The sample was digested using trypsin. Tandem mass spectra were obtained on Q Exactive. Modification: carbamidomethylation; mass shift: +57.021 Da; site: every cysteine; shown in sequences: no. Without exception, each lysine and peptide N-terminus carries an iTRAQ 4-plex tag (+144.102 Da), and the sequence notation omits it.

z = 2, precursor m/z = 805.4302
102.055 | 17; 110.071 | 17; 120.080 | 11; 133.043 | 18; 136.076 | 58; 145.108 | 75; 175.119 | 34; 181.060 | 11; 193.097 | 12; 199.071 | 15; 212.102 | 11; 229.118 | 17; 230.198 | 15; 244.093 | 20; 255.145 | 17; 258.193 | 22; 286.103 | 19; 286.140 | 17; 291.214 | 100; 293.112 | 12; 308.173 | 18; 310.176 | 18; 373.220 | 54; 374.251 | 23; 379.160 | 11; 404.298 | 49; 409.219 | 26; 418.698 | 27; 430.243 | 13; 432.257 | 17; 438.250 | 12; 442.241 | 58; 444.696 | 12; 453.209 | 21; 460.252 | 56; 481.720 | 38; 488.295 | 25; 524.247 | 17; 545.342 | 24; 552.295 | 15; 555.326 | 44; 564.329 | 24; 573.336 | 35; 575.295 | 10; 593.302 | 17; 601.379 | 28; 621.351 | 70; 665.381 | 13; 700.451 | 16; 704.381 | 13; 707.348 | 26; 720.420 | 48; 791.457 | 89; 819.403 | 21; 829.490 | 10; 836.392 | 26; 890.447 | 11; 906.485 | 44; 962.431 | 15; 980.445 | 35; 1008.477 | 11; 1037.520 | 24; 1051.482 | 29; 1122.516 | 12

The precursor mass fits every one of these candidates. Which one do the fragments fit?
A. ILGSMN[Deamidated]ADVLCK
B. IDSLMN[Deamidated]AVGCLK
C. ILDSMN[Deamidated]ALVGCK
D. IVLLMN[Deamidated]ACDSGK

Answer: B
Tally of matched b and y ions: 3 for A, 15 for B, 10 for C and 3 for D.

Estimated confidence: 99%
What each peak is:
- 133.043: C(cam) immonium
- 145.108: intact tag
- 230.198: a1
- 258.193: b1
- 286.140: int(N[Deamidated]AV)
- 291.214: y1
- 373.220: b2
- 404.298: y2
- 432.257: a3
- 442.241: b3-H2O
- 460.252: b3
- 545.342: a4
- 555.326: b4-H2O
- 564.329: y3
- 573.336: b4
- 621.351: y4
- 704.381: b5
- 720.420: y5
- 791.457: y6
- 819.403: b6
- 890.447: b7
- 906.485: y7
- 1037.520: y8